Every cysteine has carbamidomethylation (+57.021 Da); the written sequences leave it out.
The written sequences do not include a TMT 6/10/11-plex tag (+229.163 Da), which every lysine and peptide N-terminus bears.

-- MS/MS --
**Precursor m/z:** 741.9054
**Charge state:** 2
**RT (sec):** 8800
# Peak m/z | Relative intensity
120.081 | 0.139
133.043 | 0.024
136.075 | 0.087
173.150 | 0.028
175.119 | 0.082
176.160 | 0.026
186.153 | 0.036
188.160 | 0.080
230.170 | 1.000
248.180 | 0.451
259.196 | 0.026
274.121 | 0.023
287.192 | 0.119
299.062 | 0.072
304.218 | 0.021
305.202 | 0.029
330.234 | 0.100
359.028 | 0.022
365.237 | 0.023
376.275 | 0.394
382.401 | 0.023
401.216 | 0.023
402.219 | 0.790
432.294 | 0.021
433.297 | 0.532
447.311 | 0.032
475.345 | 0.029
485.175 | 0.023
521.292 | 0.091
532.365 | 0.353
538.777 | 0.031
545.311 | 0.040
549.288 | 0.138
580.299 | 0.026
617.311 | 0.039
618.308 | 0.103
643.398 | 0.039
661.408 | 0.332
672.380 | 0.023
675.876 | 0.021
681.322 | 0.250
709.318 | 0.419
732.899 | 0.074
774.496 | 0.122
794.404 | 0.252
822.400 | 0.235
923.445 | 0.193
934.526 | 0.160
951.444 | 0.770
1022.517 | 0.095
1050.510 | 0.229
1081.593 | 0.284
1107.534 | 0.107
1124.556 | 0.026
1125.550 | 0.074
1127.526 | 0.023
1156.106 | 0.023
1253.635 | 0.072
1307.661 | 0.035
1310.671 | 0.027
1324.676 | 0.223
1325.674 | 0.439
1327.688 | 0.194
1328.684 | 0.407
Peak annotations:
m/z 376.275: y1 +K
m/z 433.297: y2 +G
m/z 532.365: y3 +V
m/z 661.408: y4 +E
m/z 774.496: y5 +I
m/z 934.526: y6 +C
m/z 1081.593: y7 +F
m/z 287.192: b1 +G
m/z 402.219: b2 +D
m/z 549.288: b3 +F
m/z 709.318: b4 +C
m/z 822.400: b5 +I
m/z 951.444: b6 +E
m/z 1050.510: b7 +V
m/z 1107.534: b8 +G
m/z 643.398: y4-H2O
m/z 259.196: a1
m/z 521.292: a3
m/z 681.322: a4
m/z 794.404: a5
m/z 923.445: a6
m/z 1022.517: a7
m/z 732.899: prec-H2O²⁺
m/z 274.121: internal CI
m/z 120.081: imm. F
m/z 133.043: imm. C(cam)
m/z 230.170: cleaved tag
Best candidate: GDFCIEVGK
ID confidence: high, 99%
Calculated monoisotopic mass: 1481.7954 Da; Precursor mass error: +0.6 ppm; Bonds covered: 8 of 8; Source protein: Nucleoside diphosphate kinase 3 (NME3, Q13232); Protein positions: 123-131; Observed mass: 1481.796 Da

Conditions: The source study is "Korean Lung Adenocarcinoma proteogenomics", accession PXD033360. This one is from Homo sapiens. Proteins were digested with trypsin. Note that the data were acquired on Q Exactive with HCD fragmentation.